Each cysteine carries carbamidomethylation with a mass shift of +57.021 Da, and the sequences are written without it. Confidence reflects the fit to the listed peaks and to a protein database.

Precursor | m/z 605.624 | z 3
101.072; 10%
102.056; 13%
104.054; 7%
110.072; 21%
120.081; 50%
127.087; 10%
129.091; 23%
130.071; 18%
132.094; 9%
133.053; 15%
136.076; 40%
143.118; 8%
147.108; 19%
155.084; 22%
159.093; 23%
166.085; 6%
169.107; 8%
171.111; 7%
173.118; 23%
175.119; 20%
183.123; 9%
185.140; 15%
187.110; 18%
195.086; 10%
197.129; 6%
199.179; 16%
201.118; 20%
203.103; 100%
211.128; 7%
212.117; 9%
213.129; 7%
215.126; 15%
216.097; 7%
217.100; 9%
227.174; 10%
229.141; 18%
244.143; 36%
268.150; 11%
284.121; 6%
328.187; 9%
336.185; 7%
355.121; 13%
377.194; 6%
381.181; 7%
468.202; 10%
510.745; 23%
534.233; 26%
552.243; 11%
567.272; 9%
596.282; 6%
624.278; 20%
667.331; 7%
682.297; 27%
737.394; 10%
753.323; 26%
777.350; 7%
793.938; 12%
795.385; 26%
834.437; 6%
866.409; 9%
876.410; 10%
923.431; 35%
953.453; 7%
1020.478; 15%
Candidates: {"GHCLVDLPGLEGCYPK": "99%"}
Modified residues: only the fixed ones | Elemental formula: C79H123N21O24S2 | Intensity explained: 31% | Bonds covered: 10 of 15 | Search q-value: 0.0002 | Source protein: Mucin-5B (MUC5B, Q9HC84) | Observed mass: 1813.850 Da | Peptide ends: one end was not made by the enzyme
Fragment assignments:
immonium E: 102.06
immonium H: 110.07
immonium Y: 136.08
b2: 195.09
int(LVD): 328.19
b3: 355.12
b4: 468.20
y9^2: 510.75
b5: 567.27
y5: 624.28
b6: 682.30
y6: 753.32
b14-18^2: 777.35
b7: 795.39
y7: 866.41
y8: 923.43
y9: 1020.48

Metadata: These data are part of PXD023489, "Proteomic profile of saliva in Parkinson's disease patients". Derived from Homo sapiens. The study asks whether the salivary proteome differs between Parkinson's disease patients and age- and sex-matched healthy controls, as a potential source of biomarkers. Saliva from 24 patients and 15 controls was analysed by label-free LC-MS/MS, and upstream regulators were predicted. Conditions of this sample: material: saliva. The proteins underwent trypsin digestion. The instrument used was Q Exactive.